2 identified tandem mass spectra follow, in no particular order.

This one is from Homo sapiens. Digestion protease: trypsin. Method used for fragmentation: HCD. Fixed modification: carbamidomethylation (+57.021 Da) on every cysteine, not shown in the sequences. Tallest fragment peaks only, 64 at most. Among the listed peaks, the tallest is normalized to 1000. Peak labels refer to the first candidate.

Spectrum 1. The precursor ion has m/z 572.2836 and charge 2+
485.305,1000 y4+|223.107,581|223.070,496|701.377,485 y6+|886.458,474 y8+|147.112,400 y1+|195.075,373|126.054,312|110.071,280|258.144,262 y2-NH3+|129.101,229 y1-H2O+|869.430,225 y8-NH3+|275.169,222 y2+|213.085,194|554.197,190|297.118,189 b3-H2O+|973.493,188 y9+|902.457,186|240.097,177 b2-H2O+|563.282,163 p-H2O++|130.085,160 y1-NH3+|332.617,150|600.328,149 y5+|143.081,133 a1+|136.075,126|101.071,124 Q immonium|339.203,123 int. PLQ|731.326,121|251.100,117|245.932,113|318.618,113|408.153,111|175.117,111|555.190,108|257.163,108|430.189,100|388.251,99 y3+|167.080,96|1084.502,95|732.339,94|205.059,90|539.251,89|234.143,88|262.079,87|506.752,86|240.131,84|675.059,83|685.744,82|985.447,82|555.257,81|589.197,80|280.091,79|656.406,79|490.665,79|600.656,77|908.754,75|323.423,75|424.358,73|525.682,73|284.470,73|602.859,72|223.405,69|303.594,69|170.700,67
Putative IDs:
  (ac)-QSGQTDPLQK, probability 99%
Calculated mass: 1142.5568 Da
Matched intensity: 44%
Species: Homo sapiens

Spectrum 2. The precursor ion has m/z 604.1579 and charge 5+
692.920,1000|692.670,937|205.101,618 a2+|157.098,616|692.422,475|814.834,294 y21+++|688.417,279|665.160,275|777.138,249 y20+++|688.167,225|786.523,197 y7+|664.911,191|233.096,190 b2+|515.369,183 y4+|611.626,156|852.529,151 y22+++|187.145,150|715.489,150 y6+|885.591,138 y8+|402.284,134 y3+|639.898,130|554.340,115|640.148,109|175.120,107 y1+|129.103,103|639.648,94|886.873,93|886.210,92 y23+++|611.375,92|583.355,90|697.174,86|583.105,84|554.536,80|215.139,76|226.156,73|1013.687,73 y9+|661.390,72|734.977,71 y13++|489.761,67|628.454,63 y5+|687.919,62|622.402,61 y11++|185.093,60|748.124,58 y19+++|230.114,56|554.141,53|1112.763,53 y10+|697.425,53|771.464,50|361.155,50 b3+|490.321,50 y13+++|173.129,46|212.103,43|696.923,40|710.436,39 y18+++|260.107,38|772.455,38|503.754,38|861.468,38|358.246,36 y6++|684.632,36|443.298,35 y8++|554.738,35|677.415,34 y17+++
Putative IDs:
  TMQTLLSLVRQYNPKMVKVASLLVKR, probability 99%
Calculated mass: 3015.7453 Da
Matched intensity: 33%
Species: Homo sapiens